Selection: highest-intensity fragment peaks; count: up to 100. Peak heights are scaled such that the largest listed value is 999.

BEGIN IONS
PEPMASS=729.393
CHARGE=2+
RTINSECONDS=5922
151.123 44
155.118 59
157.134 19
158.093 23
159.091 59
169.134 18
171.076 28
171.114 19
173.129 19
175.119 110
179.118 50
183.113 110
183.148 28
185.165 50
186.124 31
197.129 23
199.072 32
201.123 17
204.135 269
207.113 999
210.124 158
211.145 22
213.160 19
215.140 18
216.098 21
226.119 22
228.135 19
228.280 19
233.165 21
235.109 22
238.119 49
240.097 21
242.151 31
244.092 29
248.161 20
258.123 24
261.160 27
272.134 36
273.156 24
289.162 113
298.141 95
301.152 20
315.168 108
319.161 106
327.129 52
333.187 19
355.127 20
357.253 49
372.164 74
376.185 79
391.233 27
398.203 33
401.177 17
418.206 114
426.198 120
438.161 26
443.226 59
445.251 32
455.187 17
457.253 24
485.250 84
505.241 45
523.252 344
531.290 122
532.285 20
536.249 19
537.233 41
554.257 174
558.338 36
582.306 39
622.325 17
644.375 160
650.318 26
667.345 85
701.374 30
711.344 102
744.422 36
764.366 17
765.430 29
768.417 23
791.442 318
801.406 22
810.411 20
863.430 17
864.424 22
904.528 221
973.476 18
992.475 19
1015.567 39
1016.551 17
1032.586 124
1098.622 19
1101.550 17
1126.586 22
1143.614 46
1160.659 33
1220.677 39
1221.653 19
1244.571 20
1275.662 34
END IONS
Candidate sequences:
  (+26)-VGDQQLFLIENR (confidence 0.85)
Intensity explained: 35%
Bonds covered: 10 of 11
Identified fragments:
- y(1), 175.119
- y(2), 289.162
- y(3), 418.206
- y(4), 531.290
- y(5), 644.375
- y(6), 791.442
- y(7), 904.528
- y(8), 1032.586
- y(10), 1275.662
- b(2), 183.113
- b(3), 298.141
- b(4), 426.198
- b(5), 554.257
- b(6), 667.345
- y(1)-NH3, 158.093
- y(2)-NH3, 272.134
- y(3)-NH3, 401.177
- y(8)-NH3, 1015.567
- y(9)-NH3, 1143.614
- b(5)-H2O, 536.249
- b(5)-NH3, 537.233
- b(6)-NH3, 650.318
- a(2), 155.118
- a(4), 398.203

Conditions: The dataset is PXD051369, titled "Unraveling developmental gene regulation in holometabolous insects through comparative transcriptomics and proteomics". Organism(s): Bombyx mori. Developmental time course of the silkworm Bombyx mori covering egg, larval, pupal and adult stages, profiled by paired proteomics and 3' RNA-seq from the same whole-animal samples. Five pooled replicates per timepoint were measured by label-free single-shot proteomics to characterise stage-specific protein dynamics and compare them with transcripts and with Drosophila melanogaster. The sample: material: whole animal; time: egg, freshly laid (white); stage: egg. The digestion used trypsin. Fragmentation was carried out by HCD, with Orbitrap Exploris 480 as the instrument.